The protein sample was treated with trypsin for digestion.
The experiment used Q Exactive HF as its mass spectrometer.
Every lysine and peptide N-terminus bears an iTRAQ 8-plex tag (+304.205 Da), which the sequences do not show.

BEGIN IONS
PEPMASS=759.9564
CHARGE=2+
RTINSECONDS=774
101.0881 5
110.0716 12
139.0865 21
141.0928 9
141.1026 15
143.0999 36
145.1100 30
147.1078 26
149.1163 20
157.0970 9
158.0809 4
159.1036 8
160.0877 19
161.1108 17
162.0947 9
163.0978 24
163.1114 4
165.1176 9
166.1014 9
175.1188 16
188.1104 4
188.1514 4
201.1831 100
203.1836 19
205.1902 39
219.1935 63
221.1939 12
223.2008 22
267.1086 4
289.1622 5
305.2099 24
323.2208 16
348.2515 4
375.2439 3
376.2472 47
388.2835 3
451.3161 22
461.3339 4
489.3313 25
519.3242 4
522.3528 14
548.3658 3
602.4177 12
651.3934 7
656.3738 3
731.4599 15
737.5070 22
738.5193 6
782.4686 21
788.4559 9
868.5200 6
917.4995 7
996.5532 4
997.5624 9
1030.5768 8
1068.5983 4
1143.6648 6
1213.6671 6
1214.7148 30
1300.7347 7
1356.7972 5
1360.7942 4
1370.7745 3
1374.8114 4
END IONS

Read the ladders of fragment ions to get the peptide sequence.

The precursor, m/z 759.9564 with charge state 2+, has neutral mass 1517.898 Da.

y-ion ladder, read starting at the C-terminus, from H2O plus a proton (19.018):
y1 451.3161: +432.2983 = K(+304.21)
y2 522.3528: +71.0367 = A
y3 651.3934: +129.0406 = E
y4 788.4559: +137.0625 = H
y5 917.4995: +129.0436 = E
y6 1030.5768: +113.0773 = L/I
y7 1143.6648: +113.0880 = L/I
MH+ minus the last y ion: 375.24 = A with the terminal +304.21

b ladder, starting at 1.007 for a proton, read from the N-terminus:
b1 376.2472: +375.2399 = A with the terminal +304.21
b2 489.3313: +113.0841 = L/I
b3 602.4177: +113.0864 = L/I
b4 731.4599: +129.0422 = E
b5 868.5200: +137.0601 = H
b6 997.5624: +129.0424 = E
b7 1068.5983: +71.0359 = A
Delta mass, final b ion to full peptide (MH+ minus water): 432.30 = K(+304.21)

With a calculated mass of 1517.903 Da, AIIEHEAK is the matched peptide. Telling L from I takes more than these masses.

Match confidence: 0.99
Peak identities: [(451.3161, "y1+"), (522.3528, "y2+"), (651.3934, "y3+"), (788.4559, "y4+"), (917.4995, "y5+"), (1030.5768, "y6+"), (1143.6648, "y7+"), (376.2472, "b1+"), (489.3313, "b2+"), (602.4177, "b3+"), (731.4599, "b4+"), (868.5200, "b5+"), (997.5624, "b6+"), (1068.5983, "b7+"), (348.2515, "a1+"), (461.3339, "a2+"), (110.0716, "immonium H"), (305.2099, "tag ion")]